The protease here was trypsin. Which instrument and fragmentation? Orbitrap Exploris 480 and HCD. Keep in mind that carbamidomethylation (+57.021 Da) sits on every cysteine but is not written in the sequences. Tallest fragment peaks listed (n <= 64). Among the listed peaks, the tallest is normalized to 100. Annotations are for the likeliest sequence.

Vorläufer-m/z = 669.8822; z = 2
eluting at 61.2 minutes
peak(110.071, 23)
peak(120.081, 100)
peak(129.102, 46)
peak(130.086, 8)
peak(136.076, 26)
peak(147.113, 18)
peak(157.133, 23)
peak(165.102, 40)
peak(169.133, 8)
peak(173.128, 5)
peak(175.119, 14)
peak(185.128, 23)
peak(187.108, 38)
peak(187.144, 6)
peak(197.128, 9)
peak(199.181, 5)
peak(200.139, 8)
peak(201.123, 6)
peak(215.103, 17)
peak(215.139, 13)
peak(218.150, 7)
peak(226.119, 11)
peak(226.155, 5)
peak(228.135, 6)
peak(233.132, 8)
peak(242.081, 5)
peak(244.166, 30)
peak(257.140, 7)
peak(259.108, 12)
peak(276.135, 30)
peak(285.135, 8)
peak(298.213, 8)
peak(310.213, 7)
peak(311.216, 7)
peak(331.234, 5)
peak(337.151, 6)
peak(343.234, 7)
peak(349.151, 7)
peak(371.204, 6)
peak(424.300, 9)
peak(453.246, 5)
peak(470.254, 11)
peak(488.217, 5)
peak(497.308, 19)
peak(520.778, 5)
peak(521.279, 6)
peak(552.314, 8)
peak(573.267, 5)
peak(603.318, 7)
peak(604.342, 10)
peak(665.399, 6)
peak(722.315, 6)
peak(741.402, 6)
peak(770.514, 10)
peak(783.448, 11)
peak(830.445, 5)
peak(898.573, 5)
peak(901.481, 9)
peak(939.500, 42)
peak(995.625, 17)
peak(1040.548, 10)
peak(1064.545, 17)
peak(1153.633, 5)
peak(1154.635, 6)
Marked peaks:
147.113 y1
218.150 y2
331.234 y3
770.514 y7
898.573 y8
995.625 y9
215.103 b2
129.102 y1-H2O
130.086 y1-NH3
200.139 y2-H2O
201.123 y2-NH3
187.108 a2
Best candidate: DVEPQVQVILAK (confident, 99%)
Modified residues: none
Elemental formula: C60H103N15O19
Calculated monoisotopic mass: 1337.7555 Da
Error: -4.2 ppm
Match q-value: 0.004
Residues the ladder does not order: D1-V2, V6-I9
Likely interfering peptide: FQYANIMEVPK [z=2] - y2 244.166, b2 276.135, y3 343.234, y5 603.318, y7 830.445, y8 901.481, y9 1064.545